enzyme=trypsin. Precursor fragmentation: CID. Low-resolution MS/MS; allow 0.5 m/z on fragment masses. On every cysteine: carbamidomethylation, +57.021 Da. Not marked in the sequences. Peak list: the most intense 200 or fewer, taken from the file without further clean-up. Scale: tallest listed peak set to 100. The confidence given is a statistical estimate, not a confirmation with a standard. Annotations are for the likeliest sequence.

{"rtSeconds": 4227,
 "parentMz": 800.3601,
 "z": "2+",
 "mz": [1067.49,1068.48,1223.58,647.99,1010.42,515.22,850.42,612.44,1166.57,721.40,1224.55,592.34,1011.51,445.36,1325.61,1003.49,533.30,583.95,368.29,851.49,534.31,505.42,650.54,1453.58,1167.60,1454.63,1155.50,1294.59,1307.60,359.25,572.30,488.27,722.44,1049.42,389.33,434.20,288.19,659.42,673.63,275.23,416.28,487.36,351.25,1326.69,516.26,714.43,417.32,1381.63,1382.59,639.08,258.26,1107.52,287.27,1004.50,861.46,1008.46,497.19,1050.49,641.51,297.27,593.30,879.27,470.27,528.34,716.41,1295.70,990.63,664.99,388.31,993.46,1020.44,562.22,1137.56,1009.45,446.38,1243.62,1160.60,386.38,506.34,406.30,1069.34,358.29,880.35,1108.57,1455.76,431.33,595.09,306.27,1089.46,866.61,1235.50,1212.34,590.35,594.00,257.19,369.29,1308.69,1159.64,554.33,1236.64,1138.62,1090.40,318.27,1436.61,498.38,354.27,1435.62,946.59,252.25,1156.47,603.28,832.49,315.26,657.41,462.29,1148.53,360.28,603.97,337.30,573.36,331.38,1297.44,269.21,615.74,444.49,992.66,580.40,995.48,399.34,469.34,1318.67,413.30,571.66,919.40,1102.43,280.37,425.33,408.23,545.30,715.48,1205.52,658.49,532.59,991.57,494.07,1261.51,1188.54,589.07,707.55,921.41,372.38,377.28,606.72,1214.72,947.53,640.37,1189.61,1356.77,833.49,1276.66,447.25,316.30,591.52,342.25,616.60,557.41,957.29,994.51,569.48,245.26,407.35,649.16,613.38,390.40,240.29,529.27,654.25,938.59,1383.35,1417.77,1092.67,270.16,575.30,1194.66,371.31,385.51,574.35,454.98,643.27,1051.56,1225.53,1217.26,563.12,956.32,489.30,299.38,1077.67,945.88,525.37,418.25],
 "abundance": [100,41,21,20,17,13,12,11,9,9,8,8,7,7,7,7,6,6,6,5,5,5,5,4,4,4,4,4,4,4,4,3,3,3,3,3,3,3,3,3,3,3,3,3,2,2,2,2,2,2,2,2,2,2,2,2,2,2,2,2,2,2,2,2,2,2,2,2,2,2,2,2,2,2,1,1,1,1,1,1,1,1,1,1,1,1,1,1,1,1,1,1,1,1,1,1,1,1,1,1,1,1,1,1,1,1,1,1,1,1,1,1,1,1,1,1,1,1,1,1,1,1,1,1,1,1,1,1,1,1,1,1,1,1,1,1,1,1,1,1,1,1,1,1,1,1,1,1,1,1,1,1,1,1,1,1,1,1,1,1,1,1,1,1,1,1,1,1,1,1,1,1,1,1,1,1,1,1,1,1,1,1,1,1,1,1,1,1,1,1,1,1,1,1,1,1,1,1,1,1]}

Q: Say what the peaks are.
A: 1067.49 y9, 1068.48 y9 iso1, 1223.58 y11, 647.99 y12^2, 1010.42 y8, 515.22 b6-H2O, 850.42 y7, 612.44 y11^2, 1166.57 y10, 721.40 y6, 1224.55 y11 iso1, 592.34 y5, 1011.51 y8 iso1, 445.36 y4, 1325.61 b13, 533.30 b6, 583.95 y10^2, 1453.58 b14, 1167.60 y10 iso1, 1454.63 b14 iso1, 1155.50 b11, 1294.59 y12, 1307.60 b13-H2O, 359.25 b4-H2O, 572.30 b7-H2O, 1049.42 y9-H2O, 434.20 b5, 288.19 b3-H2O, 275.23 y2, 416.28 b5-H2O, 1326.69 b13 iso1, 1381.63 y13, 1382.59 y13 iso1, 258.26 y2-NH3, 861.46 b9-H2O, 1008.46 b10, 1050.49 y9-H2O iso1, 593.30 y5 iso1, 1295.70 y12 iso1, 1009.45 b10 iso1, 446.38 y4 iso1, 1308.69 b13-H2O iso1, 1156.47 b11 iso1, 360.28 b4-H2O iso1, 573.36 b7-H2O iso1

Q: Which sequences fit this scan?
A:
- AFSAGVGCEEM(ox)GIQK (99%)

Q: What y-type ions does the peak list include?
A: y2, y4, y5, y6, y7, y8, y9, y10, y11, y12 and y13.